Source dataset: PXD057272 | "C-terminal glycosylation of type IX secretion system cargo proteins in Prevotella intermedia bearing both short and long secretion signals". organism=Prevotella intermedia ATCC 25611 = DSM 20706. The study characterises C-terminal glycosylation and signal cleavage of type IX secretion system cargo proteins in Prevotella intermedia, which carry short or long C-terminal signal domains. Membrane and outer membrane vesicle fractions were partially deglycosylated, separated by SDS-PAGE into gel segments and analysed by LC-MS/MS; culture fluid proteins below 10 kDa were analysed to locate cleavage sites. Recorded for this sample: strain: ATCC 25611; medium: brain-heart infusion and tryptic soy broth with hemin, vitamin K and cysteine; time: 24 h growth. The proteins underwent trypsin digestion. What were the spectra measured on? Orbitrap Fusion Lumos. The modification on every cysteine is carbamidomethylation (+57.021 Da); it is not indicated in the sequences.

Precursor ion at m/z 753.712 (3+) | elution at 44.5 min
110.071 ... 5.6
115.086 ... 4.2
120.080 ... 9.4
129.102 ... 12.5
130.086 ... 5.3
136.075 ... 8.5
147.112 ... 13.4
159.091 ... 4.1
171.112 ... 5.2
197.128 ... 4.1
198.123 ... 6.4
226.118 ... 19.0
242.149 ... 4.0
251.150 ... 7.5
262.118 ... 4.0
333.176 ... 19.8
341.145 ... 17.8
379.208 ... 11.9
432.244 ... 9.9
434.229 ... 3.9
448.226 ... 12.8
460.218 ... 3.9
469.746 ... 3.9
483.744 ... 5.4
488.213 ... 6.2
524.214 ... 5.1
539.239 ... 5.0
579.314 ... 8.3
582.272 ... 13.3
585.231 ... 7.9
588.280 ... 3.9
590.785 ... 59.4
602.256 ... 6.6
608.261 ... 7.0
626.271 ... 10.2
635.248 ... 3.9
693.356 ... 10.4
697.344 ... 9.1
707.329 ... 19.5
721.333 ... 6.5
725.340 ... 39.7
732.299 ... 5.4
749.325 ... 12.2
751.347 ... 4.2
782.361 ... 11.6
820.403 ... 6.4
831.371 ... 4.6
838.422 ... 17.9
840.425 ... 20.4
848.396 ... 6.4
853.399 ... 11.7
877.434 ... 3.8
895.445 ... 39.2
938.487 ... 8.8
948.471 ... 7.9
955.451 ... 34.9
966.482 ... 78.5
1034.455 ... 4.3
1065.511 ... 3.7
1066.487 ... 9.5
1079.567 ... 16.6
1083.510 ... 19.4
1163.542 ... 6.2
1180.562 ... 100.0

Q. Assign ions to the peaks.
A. y1 147.11, y3 333.18, y4 432.24, y5 579.31, y6 693.36, y7 840.43, y8 955.45, y9 1083.51, y10 1180.56, y10^2+ 590.79, b2 251.15, b3 379.21, b4 539.24, b5 626.27, b6 725.34, b7 838.42, b8 895.45, b8^2+ 448.23, b9 966.48, b9^2+ 483.74, b10 1079.57, y1-H2O 129.10, y1-NH3 130.09, y9-NH3 1066.49, y10-NH3 1163.54, y10-NH3^2+ 582.27, b5-H2O 608.26, b6-H2O 707.33, b8-H2O 877.43, b9-H2O 948.47, a6 697.34, a9 938.49, int. IG 171.11, int. PQ-CO 198.12, int. PQ 226.12, int. IGA 242.15, int. FN 262.12, int. PQD 341.15, int. PQDF 488.21, int. DFNF 524.21, int. PQDFN 602.26, int. PQDFNF 749.33, immonium H 110.07, immonium F 120.08

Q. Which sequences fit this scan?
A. IHQCSVIGALPQDFNFVGEK
Posterior probability: 0.99

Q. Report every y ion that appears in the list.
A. y1, y3, y4, y5, y6, y7, y8, y9 and y10.

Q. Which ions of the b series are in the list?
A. b2, b3, b4, b5, b6, b7, b8, b9 and b10.

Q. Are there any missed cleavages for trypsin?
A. None.